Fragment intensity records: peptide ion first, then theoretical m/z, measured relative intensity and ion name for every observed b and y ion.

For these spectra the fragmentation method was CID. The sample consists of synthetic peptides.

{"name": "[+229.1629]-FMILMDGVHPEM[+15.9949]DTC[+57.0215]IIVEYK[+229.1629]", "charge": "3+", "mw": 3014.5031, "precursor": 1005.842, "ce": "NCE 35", "MZ": [376.276, 377.239, 508.279, 539.339, 577.328, 621.363, 627.852, 637.335, 668.382, 685.862, 734.447, 750.383, 758.883, 767.450, 823.404, 865.488, 871.931, 880.534, 881.414, 931.938, 940.460, 980.515, 989.994, 993.618, 1011.953, 1018.505, 1037.536, 1068.495, 1076.019, 1125.037, 1136.604, 1141.539, 1153.649, 1174.572, 1198.081, 1239.093, 1254.697, 1273.663, 1320.143, 1320.625, 1369.724, 1370.716, 1499.759, 1516.759, 1645.802, 1742.854], "intensity": [38.3, 15.0, 13.3, 40.0, 3.3, 16.7, 3.3, 40.0, 40.0, 5.0, 21.7, 23.3, 5.0, 56.7, 8.3, 16.7, 30.0, 58.3, 58.3, 40.0, 30.0, 100.0, 21.7, 21.7, 6.7, 20.0, 31.7, 26.7, 8.3, 21.7, 68.3, 11.7, 25.0, 21.7, 6.7, 13.3, 35.0, 56.7, 6.7, 15.0, 16.7, 11.7, 3.3, 8.3, 3.3, 20.0], "ion": ["y1", "b1", "b2", "y2", "y7(2+)", "b3", "y8(2+)", "b9(2+)", "y3", "b10(2+)", "b4", "b11(2+)", "y10(2+)", "y4", "y11(2+)", "b5", "y12(2+)", "y5", "b13(2+)", "b14(2+)", "y13(2+)", "b6", "y14(2+)", "y6", "b15(2+)", "y15(2+)", "b7", "b16(2+)", "y16(2+)", "b17(2+)", "b8", "y17(2+)", "y7", "b18(2+)", "y18(2+)", "b19(2+)", "y8", "b9", "y20(2+)", "b20(2+)", "y9", "b10", "b11", "y10", "y11", "y12"]}

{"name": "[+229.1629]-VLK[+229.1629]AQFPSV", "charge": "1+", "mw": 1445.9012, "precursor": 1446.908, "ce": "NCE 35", "MZ": [442.323, 799.581, 870.618, 998.676, 1005.593, 1118.677, 1145.745, 1242.797, 1329.829], "intensity": [1.0, 31.0, 24.0, 72.0, 7.0, 13.0, 100.0, 2.0, 8.0], "ion": ["b2", "b3", "b4", "b5", "y7", "y8", "b6", "b7", "b8"]}

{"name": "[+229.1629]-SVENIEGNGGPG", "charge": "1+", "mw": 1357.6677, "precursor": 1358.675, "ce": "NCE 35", "MZ": [416.271, 545.313, 659.356, 772.440, 901.483, 958.504, 1072.547, 1129.569, 1186.590, 1283.643], "intensity": [4.0, 22.0, 43.0, 47.0, 80.0, 21.0, 62.0, 43.0, 100.0, 5.0], "ion": ["b2", "b3", "b4", "b5", "b6", "b7", "b8", "b9", "b10", "b11"]}

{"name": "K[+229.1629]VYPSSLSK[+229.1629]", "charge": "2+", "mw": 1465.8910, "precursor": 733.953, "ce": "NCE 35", "MZ": [332.216, 359.228, 376.276, 446.260, 457.334, 463.308, 546.319, 555.324, 576.392, 620.397, 663.424, 717.450, 750.456, 804.482, 847.509, 891.514, 1004.598, 1010.572, 1091.630, 1109.640], "intensity": [1.0, 1.0, 27.0, 29.0, 34.0, 17.0, 3.0, 3.0, 13.0, 56.0, 12.0, 25.0, 5.0, 6.0, 100.0, 6.0, 9.0, 52.0, 12.0, 6.0], "ion": ["y4(2+)", "b4(2+)", "y1", "b6(2+)", "b2", "y2", "b8(2+)", "y8(2+)", "y3", "b3", "y4", "b4", "y5", "b5", "y6", "b6", "b7", "y7", "b8", "y8"]}